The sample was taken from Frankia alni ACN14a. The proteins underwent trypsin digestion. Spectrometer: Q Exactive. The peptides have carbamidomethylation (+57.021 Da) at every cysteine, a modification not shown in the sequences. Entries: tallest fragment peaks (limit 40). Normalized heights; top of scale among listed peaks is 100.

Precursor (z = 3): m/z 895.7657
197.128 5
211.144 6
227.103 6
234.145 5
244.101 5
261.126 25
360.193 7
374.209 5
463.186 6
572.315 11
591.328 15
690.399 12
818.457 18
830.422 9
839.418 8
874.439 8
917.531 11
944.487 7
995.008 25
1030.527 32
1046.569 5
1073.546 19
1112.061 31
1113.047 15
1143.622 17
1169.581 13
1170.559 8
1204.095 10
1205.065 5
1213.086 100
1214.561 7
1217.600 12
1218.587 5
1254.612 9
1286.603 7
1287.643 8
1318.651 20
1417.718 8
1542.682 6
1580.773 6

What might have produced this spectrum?
1. IM[+15.9949]SDYATVERDTGSPEVQVAMLTR: near certain

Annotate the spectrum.
591.328 → y5
690.399 → y6
818.457 → y7
917.531 → y8
1046.569 → y9
1143.622 → y10
572.315 → y10++
830.422 → y15++
944.487 → y17++
995.008 → y18++
1030.527 → y19++
1112.061 → y20++
1169.581 → y21++
1213.086 → y22++
1286.603 → y23++
261.126 → b2
463.186 → b4
1542.682 → b14
1204.095 → y22-H2O++
1254.612 → y23-CH4SO++
197.128 → b2-CH4SO
874.439 → precursor-CH4SO+++
227.103 → internal PE